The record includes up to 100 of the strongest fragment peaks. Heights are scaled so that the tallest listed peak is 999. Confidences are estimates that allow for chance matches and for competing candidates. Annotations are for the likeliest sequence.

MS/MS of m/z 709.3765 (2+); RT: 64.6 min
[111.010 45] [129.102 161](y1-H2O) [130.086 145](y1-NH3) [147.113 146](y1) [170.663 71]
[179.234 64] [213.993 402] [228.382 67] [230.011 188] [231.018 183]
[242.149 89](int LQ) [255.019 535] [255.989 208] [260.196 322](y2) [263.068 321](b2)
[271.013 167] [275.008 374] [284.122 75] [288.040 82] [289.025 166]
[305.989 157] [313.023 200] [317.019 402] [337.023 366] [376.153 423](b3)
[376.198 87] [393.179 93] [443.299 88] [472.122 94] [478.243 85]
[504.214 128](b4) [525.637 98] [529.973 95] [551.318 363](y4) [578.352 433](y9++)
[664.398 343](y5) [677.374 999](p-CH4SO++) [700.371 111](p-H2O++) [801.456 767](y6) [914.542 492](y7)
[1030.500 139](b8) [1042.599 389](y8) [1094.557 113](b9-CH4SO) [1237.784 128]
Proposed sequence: M(ox)DLQLHIYQLK - 0.99
Modified residues: oxidation on M1 | Chemical formula: C64H104N16O18S | Explained intensity: 57% | Protein match: Calcium-dependent secretion activator 1 (CADPS, Q9ULU8) | Location: 1277-1287 | Taxon: Homo sapiens | Observed mass: 1416.738 Da | Order not shown by the fragments: M1-D2

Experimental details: Biological source: Homo sapiens. Digestion of the proteins employed trypsin. The data were collected using HCD fragmentation.